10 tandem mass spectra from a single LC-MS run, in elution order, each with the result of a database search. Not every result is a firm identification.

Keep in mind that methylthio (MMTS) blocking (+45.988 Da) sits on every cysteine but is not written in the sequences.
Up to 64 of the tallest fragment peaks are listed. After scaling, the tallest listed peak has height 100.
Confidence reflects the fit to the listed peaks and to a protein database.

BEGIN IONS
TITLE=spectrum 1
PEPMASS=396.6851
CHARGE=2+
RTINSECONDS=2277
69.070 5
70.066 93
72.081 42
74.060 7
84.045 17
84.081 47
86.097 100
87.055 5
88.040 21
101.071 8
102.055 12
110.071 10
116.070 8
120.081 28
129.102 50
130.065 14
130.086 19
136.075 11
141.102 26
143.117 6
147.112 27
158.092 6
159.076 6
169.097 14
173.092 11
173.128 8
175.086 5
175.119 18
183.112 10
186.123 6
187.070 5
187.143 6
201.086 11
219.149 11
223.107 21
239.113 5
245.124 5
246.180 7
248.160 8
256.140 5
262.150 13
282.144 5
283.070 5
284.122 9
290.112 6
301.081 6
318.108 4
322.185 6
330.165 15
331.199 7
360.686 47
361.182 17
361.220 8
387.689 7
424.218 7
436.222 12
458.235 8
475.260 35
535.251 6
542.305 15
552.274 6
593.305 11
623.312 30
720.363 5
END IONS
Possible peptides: unidentified

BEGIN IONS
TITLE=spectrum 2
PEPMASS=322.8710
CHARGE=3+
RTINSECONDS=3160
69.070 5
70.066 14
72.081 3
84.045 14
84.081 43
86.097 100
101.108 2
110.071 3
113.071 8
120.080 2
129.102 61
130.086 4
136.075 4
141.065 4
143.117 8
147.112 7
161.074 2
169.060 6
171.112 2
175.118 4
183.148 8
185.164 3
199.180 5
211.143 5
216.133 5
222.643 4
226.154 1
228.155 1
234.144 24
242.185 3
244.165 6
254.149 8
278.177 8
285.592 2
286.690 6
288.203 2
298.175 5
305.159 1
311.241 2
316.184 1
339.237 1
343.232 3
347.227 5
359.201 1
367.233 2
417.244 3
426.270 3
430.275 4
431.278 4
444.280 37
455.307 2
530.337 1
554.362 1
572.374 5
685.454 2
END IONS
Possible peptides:
- KYSIKISK | fairly confident
Ions assigned: 147.112 -> y1 +K | 234.144 -> y2 +S | 347.227 -> y3 +I | 367.233 -> b6(2+) | 129.102 -> y1-H2O | 130.086 -> y1-NH3 | 216.133 -> y2-H2O | 101.108 -> a1 | 84.081 -> imm. K-NH3 | 86.097 -> imm. L/I | 136.075 -> imm. Y

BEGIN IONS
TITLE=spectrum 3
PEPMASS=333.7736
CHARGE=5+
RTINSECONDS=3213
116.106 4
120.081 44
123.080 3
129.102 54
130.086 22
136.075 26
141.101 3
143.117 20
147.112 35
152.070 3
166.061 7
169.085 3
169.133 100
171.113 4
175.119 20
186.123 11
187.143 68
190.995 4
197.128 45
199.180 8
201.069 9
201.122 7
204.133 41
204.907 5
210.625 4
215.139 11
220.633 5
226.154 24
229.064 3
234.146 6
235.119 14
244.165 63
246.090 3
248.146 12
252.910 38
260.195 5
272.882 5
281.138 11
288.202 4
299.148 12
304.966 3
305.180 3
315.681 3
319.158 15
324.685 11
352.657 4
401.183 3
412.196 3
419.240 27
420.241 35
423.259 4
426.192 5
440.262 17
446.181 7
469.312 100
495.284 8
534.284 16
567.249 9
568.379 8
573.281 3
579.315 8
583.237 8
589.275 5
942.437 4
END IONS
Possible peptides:
- ATLPHGKEDHFIDGK | fairly confident
Ions assigned: 147.112 -> y1 +K | 204.133 -> y2 +G | 319.158 -> y3 +D | 579.315 -> y5 +FI | 573.281 -> y10(2+) | 129.102 -> y1-H2O | 130.086 -> y1-NH3 | 186.123 -> y2-H2O | 120.081 -> imm. F

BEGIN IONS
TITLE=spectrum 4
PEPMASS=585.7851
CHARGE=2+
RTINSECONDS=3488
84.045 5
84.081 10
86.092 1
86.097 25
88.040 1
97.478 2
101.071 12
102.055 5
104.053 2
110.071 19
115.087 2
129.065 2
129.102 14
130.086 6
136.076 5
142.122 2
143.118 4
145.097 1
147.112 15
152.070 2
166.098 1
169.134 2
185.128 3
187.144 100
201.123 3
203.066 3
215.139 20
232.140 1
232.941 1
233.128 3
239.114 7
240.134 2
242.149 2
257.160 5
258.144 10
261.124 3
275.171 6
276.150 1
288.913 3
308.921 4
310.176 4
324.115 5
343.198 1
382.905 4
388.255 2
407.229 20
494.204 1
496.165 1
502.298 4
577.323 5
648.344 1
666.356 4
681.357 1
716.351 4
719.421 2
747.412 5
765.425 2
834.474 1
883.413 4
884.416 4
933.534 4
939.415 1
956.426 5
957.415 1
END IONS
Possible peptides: no confident match

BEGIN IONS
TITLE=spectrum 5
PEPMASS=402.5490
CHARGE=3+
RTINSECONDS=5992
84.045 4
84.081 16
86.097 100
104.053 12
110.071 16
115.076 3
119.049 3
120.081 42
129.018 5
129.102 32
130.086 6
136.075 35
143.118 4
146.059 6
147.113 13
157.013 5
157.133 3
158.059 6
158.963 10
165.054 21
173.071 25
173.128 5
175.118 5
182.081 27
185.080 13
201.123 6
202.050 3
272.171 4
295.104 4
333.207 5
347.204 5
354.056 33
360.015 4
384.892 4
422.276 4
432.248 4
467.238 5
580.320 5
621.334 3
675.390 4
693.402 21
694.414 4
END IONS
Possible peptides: no reliable match

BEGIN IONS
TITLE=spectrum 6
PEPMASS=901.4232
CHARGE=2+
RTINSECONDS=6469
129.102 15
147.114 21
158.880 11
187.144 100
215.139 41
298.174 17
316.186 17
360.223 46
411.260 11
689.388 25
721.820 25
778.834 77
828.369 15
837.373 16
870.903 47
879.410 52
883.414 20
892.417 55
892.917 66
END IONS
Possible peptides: no confident match

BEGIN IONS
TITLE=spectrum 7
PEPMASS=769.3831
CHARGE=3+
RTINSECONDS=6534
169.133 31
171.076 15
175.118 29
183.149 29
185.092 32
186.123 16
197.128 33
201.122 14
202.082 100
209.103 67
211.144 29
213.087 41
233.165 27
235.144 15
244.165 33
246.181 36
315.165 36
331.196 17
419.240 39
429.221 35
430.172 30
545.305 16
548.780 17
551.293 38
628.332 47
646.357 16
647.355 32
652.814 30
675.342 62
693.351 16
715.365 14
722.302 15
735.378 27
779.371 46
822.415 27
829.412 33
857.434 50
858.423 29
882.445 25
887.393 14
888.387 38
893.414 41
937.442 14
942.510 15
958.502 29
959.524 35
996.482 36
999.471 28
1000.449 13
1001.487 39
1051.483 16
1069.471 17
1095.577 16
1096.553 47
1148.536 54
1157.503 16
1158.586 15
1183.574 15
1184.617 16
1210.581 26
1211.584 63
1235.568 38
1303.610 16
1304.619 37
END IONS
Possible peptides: unidentified

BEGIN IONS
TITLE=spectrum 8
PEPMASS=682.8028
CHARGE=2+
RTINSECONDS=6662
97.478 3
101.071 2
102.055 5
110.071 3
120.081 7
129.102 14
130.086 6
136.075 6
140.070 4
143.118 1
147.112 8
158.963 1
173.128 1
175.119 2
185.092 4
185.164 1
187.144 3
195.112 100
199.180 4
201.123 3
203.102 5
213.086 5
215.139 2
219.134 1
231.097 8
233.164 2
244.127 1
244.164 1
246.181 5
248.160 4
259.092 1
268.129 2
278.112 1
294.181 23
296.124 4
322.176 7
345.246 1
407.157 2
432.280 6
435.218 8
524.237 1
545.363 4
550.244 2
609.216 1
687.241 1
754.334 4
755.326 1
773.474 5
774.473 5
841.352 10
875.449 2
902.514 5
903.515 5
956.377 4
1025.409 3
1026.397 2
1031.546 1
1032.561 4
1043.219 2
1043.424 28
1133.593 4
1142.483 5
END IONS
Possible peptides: no reliable match

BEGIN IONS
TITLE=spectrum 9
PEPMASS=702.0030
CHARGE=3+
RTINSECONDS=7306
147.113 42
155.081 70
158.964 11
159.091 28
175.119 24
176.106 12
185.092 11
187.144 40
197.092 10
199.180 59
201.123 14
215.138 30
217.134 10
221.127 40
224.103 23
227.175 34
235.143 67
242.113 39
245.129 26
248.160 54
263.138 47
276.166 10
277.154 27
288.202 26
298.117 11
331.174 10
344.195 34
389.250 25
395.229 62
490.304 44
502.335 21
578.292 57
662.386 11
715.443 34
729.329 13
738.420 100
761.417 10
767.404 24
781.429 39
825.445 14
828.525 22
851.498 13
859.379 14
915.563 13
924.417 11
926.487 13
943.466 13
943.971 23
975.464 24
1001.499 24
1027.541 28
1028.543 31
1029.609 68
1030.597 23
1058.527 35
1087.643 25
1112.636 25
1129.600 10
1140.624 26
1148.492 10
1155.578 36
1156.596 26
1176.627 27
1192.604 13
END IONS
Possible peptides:
- GPSSDSMHLGHM[Oxidation]IPFVFTK | tentative
- GPSSDSM[Oxidation]HLGHMIPFVFTK | tentative
These differ only in where the modification sits.
Ions assigned, assuming the first: 147.113 -> y1 +K | 248.160 -> y2 +T | 395.229 -> y3 +F | 738.420 -> y6 +PFV | 851.498 -> y7 +I | 1192.604 -> y10 +GHM[Oxidation] | 975.464 -> y17(2+) | 155.081 -> b2 +GP | 242.113 -> b3 +S | 943.466 -> y17-CH4SO(2+) | 224.103 -> b3-H2O | 344.195 -> int. PFV | 943.971 -> y17-CH4SO(2+) isotope
Likely also present: VYLTTYATPVFK (2+), giving 263.138 -> b2 | 490.304 -> y4 | 662.386 -> y6 | 825.445 -> y7 | 1027.541 -> y9 | 1140.624 -> y10

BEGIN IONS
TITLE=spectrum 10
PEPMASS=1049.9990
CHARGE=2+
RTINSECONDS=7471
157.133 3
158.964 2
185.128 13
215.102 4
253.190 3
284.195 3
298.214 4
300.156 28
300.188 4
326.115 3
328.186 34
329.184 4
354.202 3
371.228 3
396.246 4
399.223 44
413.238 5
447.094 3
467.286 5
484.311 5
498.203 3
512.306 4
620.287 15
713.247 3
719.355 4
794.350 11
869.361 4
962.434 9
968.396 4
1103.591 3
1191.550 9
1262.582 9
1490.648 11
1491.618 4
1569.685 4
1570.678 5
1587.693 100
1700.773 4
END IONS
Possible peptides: unidentified

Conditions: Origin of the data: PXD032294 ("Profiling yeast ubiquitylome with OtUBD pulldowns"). The specimen is from Saccharomyces cerevisiae. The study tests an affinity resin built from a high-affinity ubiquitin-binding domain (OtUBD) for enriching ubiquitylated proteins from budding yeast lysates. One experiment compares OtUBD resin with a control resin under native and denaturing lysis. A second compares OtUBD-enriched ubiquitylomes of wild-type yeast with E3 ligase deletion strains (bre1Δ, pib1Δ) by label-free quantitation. Experimental condition: material: whole cell lysate, affinity pulldown eluate; medium: YPD; time: mid-exponential phase. Protease used: trypsin. Data were collected on Q Exactive.